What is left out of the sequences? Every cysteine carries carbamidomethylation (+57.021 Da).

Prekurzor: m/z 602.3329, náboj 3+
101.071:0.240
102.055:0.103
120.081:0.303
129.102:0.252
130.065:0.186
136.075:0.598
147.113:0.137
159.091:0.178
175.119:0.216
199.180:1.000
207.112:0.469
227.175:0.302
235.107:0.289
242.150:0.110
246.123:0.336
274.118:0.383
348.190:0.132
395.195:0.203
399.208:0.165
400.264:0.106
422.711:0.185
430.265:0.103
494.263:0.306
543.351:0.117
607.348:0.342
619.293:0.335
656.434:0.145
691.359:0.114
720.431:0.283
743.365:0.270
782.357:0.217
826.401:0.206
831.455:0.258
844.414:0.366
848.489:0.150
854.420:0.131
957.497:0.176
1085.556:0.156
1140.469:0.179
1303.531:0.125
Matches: {"LRETQDTLQLLVM(+15.99)TK": "99%"}
Elemental formula: C77H137N21O26S
Theoretical neutral mass: 1803.9764 Da
Matched intensity: 41%
Protein match: Tektin-5 (TEKT5, Q96M29)
Location: 433-447
Taxon: Homo sapiens
Neutral mass: 1803.977 Da
Annotated peaks: immonium Q 101.071 | immonium E 102.055 | y1-H2O 129.102 | y1 147.113 | y3 395.195 | b7 2+ 422.711 | y4-CH4SO 430.265 | y4 494.263 | y5-CH4SO 543.351 | y5 607.348 | y6-CH4SO 656.434 | y6 720.431 | b6 743.365 | b7-H2O 826.401 | y7-NH3 831.455 | b7 844.414 | y7 848.489 | b8 957.497 | b9 1085.556

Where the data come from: Sample source (organism): Homo sapiens. Sample conditions: material: ejaculated spermatozoa. The protein sample was treated with trypsin for digestion. Fragmented by HCD.